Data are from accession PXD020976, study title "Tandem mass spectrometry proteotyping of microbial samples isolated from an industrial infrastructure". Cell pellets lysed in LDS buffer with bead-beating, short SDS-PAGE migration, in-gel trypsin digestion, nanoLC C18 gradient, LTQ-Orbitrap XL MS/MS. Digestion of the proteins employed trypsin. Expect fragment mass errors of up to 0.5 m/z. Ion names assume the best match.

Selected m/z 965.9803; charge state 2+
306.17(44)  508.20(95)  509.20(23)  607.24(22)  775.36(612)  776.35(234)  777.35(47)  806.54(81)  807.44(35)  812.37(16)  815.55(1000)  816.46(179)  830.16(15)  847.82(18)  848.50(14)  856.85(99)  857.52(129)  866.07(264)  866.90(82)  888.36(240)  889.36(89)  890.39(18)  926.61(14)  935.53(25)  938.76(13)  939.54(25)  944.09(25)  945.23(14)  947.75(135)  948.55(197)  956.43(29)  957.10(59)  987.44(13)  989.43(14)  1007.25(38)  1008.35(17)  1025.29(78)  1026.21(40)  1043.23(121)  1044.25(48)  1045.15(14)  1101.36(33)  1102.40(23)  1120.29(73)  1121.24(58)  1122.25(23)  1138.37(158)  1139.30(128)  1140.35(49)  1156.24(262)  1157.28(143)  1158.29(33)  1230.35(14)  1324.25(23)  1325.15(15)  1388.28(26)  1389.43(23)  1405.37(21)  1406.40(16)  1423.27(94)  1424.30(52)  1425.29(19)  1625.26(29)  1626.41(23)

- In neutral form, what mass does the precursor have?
  1929.946 Da [(m/z − 1.00728) × 2].

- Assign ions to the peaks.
  306.17 y2
508.20 y4
509.20 y4 M+1
607.24 y5
775.36 y7
776.35 y7 M+1
815.55 y16++
830.16 b9
856.85 y17-H2O++
866.07 y17++
888.36 y8
889.36 y8 M+1
944.09 b10
945.23 b10 M+1
1025.29 b11-H2O
1043.23 b11
1044.25 b11 M+1
1101.36 y10
1102.40 y10 M+1
1138.37 b12-H2O
1139.30 b12-H2O M+1
1156.24 b12
1157.28 b12 M+1

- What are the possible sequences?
  VTTPGSGTENVLPAVSDMR [near certain, 99%]

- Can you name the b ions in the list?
  b9, b10, b11 and b12.

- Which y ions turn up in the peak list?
  y2, y4, y5, y7, y8, y10, y16 and y17.

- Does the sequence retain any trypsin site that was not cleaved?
  No site was missed.